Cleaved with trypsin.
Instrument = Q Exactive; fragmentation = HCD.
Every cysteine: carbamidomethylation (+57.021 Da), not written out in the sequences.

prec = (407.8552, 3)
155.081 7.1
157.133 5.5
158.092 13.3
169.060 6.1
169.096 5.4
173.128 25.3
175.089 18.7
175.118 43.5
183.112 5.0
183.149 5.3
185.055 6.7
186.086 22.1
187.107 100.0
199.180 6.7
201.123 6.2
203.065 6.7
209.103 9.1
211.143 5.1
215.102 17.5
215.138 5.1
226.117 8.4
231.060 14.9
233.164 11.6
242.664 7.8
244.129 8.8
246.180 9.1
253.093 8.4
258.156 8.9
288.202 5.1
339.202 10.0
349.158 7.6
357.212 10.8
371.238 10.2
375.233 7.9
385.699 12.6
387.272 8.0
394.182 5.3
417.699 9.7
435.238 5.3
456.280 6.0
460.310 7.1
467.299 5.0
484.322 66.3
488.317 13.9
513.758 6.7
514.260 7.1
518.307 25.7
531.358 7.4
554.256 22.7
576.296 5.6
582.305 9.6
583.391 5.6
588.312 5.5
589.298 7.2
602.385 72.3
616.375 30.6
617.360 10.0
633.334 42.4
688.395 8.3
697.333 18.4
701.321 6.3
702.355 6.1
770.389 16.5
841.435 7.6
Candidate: MANAHDFIM(+15.99)R - fairly high, 90%
Elemental formula: C51H80N16O15S2
Error: +0.6 ppm
Matched intensity: 27%
Bonds covered: 5 of 9
Neutral mass: 1220.544 Da
Peaks accounted for:
155.081 7.1 unassigned
157.133 5.5 unassigned
158.092 13.3 y1-NH3
169.060 6.1 unassigned
169.096 5.4 unassigned
173.128 25.3 unassigned
175.089 18.7 a2
175.118 43.5 y1
183.112 5.0 unassigned
183.149 5.3 unassigned
185.055 6.7 unassigned
186.086 22.1 unassigned
187.107 100.0 unassigned
199.180 6.7 unassigned
201.123 6.2 unassigned
203.065 6.7 unassigned
209.103 9.1 unassigned
211.143 5.1 unassigned
215.102 17.5 unassigned
215.138 5.1 unassigned
226.117 8.4 unassigned
231.060 14.9 unassigned
233.164 11.6 unassigned
242.664 7.8 unassigned
244.129 8.8 unassigned
246.180 9.1 unassigned
253.093 8.4 unassigned
258.156 8.9 y2-CH4SO
288.202 5.1 unassigned
339.202 10.0 unassigned
349.158 7.6 unassigned
357.212 10.8 unassigned
371.238 10.2 y3-CH4SO
375.233 7.9 unassigned
385.699 12.6 y6-CH4SO^2
387.272 8.0 unassigned
394.182 5.3 unassigned
417.699 9.7 y6^2
435.238 5.3 y3
456.280 6.0 unassigned
460.310 7.1 unassigned
467.299 5.0 unassigned
484.322 66.3 unassigned
488.317 13.9 unassigned
513.758 6.7 unassigned
514.260 7.1 unassigned
518.307 25.7 y4-CH4SO
531.358 7.4 unassigned
554.256 22.7 unassigned
576.296 5.6 unassigned
582.305 9.6 y4
583.391 5.6 unassigned
588.312 5.5 unassigned
589.298 7.2 unassigned
602.385 72.3 unassigned
616.375 30.6 unassigned
617.360 10.0 unassigned
633.334 42.4 y5-CH4SO
688.395 8.3 unassigned
697.333 18.4 y5
701.321 6.3 unassigned
702.355 6.1 unassigned
770.389 16.5 y6-CH4SO
841.435 7.6 y7-CH4SO